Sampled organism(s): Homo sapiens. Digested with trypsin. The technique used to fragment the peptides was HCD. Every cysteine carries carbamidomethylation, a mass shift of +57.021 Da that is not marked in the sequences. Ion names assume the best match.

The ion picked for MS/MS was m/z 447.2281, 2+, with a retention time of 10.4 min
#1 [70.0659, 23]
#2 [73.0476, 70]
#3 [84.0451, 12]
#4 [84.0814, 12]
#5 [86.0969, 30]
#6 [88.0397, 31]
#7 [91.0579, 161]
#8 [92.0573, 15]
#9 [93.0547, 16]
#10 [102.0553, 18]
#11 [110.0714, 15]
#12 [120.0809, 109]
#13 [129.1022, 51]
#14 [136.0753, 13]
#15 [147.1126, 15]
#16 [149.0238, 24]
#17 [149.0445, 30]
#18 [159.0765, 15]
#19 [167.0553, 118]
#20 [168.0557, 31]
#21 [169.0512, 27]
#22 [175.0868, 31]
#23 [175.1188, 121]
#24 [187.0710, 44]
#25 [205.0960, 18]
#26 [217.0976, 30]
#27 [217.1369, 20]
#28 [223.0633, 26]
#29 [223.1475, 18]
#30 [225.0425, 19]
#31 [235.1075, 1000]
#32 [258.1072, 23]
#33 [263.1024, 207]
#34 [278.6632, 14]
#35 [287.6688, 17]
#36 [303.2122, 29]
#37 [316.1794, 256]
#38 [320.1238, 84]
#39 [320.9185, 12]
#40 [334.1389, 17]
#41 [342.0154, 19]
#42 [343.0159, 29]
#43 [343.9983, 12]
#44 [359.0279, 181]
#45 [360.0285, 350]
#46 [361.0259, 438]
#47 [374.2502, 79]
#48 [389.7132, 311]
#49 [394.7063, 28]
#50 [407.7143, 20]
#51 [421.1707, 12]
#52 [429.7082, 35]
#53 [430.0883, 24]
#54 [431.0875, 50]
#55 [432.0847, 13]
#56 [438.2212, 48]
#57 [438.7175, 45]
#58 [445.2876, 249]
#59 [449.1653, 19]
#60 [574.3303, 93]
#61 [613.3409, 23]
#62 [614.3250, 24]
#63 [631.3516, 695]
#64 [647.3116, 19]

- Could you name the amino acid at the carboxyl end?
  That is arginine (R).

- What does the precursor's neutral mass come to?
  The m/z less the proton mass (1.00728), all multiplied by 2, is 892.442 Da.

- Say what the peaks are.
  175.12 y1 +R
303.21 y2 +K
374.25 y3 +A
445.29 y4 +A
223.15 y4++
574.33 y5 +E
287.67 y5++
631.35 y6 +G
316.18 y6++
389.71 y7++ +F
263.10 b2 +DF
320.12 b3 +G
449.17 b4 +E
278.66 y5-H2O++
613.34 y6-H2O
614.33 y6-NH3
88.04 a1
235.11 a2
421.17 a4
438.22 precursor-H2O++
438.72 precursor-NH3++
159.08 GE-CO internal
187.07 GE internal
205.10 FG internal
258.11 GEA internal
334.14 FGE internal
84.05 immonium E-H2O
84.08 immonium K-NH3
102.06 immonium E
120.08 immonium F

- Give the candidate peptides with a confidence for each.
  #1 DFGEAAKR [99%]

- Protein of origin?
  Serine/threonine-protein phosphatase 1 regulatory subunit 10 (PPP1R10, Q96QC0), residues 428 to 435.

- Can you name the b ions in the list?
  b2, b3 and b4.

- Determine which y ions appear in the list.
  y1, y2, y3, y4, y5, y6 and y7.

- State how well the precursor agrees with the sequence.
  The theoretical m/z is 447.2274, which gives an error of +1.5 ppm.